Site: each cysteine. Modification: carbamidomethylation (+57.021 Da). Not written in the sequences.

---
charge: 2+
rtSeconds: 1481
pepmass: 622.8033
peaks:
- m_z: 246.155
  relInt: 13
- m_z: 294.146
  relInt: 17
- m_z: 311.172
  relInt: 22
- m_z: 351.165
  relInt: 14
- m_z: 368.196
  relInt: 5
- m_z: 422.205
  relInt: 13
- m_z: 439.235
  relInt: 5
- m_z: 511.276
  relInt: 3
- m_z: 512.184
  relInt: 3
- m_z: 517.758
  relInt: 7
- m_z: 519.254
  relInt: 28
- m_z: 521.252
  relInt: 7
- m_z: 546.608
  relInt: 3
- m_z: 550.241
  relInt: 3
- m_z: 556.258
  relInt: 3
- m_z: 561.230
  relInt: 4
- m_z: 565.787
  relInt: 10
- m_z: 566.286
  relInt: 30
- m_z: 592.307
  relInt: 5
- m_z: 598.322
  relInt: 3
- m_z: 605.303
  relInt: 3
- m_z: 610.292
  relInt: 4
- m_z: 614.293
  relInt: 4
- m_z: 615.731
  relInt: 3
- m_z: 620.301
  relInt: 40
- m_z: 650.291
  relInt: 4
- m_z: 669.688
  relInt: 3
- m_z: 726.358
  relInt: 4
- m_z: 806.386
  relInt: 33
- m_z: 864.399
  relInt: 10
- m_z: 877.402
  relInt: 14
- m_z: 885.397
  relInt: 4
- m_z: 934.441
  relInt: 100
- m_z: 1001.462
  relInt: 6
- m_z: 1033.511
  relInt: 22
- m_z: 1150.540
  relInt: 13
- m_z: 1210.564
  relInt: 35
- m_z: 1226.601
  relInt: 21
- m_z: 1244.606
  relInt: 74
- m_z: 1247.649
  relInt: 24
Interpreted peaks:
246.155: y2 +AR
519.254: y5 +GTD
620.301: y6 +T
806.386: y7 +W
934.441: y9 +GA
1033.511: y10 +V
565.787: y11(2+) +P
311.172: b3 +NPV
368.196: b4 +G
439.235: b5 +A
726.358: b7 +WT
294.146: b3-NH3
351.165: b4-NH3
422.205: b5-NH3
614.293: precursor-NH3(2+)
1244.606: precursor
Leading candidate: NPVGAWTGTDAR [99%]
Modifications: none; Formula: C53H81N17O18; Calculated mass: 1243.5945 Da; Cleavages seen: 8 of 11; Source protein: 40-residue YVTN family beta-propeller repeat protein (Fjoh_3065, A5FFE0); Protein positions: 219-230; Organism: Flavobacterium johnsoniae; Neutral mass: 1243.592 Da

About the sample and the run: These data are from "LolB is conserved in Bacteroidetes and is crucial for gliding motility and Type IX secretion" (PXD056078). The sample under study is from Flavobacterium johnsoniae. Membranes pelleted by ultracentrifugation, inner membrane solubilized with N-lauroylsarcosine; FASP trypsin digestion; nanoElute2 60 min gradient, C18 25 cm column; timsTOF Pro PASEF; PEAKS label-free quantification. The digesting enzyme was trypsin. Mass spectrometer used: timsTOF Pro.